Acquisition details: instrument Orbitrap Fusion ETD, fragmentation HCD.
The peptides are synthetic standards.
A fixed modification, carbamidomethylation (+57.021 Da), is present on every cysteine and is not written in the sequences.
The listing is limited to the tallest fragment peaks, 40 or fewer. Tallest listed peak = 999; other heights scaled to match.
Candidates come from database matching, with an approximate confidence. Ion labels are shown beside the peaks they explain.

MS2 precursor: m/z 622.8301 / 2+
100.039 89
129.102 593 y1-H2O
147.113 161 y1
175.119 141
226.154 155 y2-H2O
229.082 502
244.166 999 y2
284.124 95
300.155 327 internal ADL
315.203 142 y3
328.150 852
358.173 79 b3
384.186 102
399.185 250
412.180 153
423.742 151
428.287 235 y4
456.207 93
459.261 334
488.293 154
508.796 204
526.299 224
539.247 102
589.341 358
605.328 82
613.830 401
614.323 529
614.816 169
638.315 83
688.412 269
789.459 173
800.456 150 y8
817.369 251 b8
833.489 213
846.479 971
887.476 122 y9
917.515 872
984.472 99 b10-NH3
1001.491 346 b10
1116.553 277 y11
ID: KNDSSVADLAPK (confidence 0.99)
Formula: C52H89N15O20; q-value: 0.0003; Neutral mass: 1243.646 Da; Termini: one end was not made by the enzyme